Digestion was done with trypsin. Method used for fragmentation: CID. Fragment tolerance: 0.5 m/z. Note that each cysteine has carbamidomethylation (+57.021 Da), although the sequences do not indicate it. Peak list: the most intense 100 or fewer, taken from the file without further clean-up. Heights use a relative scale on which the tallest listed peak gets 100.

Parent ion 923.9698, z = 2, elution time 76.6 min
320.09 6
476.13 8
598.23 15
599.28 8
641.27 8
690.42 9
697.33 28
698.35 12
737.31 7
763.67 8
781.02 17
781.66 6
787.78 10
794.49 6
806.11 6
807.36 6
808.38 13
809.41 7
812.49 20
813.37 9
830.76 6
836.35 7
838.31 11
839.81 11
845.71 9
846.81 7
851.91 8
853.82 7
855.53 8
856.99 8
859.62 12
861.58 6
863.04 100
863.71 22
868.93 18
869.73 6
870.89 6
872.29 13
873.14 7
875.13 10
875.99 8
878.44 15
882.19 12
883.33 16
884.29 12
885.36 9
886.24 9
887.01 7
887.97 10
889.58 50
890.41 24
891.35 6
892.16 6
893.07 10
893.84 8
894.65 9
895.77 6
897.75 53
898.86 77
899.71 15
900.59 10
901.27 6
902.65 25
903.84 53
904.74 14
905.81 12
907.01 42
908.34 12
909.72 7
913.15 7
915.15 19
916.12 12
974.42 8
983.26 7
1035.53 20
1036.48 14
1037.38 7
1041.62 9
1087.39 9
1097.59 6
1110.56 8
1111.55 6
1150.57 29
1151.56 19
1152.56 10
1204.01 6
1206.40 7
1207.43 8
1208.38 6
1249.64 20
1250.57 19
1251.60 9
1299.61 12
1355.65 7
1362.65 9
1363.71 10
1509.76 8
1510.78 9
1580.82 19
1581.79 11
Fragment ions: 320.09 is b3-H2O | 598.23 is b5 | 599.28 is b5 13C | 697.33 is b6 | 698.35 is b6 13C | 737.31 is y6 | 808.38 is y7 | 809.41 is y7 13C | 812.49 is b7 | 813.37 is b7 13C | 855.53 is y15²⁺ | 915.15 is precursor-H2O²⁺ | 1035.53 is y9 | 1036.48 is y9 13C | 1110.56 is b10 | 1111.55 is b10 13C | 1150.57 is y10 | 1151.56 is y10 13C | 1249.64 is y11 | 1250.57 is y11 13C | 1362.65 is y12 | 1509.76 is y13 | 1580.82 is y14 | 1581.79 is y14 13C
Peptide matches:
* HEAFLVDLNAFENSIK, probability 99%
Elemental formula: C84H127N21O26; Precursor mass error: -0.6 ppm; Matched intensity: 24%; Bonds covered: 9 of 15